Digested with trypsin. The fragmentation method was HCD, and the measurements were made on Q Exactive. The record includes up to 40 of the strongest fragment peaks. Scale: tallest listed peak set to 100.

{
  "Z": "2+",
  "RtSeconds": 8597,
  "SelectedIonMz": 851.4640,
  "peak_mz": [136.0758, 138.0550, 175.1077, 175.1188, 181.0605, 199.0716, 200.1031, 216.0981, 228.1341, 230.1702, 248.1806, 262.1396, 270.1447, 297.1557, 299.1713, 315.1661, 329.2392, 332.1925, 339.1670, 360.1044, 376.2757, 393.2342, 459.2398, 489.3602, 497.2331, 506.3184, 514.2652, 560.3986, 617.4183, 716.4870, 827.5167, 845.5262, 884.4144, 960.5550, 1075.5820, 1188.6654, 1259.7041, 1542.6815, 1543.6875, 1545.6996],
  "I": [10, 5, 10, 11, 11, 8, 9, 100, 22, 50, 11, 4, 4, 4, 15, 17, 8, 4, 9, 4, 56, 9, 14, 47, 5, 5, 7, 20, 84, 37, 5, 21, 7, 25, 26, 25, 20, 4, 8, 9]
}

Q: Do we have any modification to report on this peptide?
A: Yes. Present: a TMT 6/10/11-plex tag on K14.

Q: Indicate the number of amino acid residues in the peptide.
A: 14 residues in total.

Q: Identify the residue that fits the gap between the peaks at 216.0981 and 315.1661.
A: The peaks are 99.0680 apart, matching valine (V) with residue mass 99.0684.

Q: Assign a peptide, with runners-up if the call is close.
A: SQVQALDDEVGALK[+229.1629] - 99%

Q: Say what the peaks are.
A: 216.10 b2, 617.42 y4, 376.28 y1, 230.17 whole tag, 489.36 y2, 716.49 y5, 1075.58 y8, 960.56 y7, 1188.67 y9, 228.13 int(QV), 845.53 y6, 1259.70 y10, 560.40 y3, 315.17 b3, 299.17 int(VQA), 200.10 int(QA), 199.07 b2-NH3, 514.27 b5, 497.23 b5-NH3, 827.52 y6-H2O, 360.10 int(DDE), 297.16 b3-H2O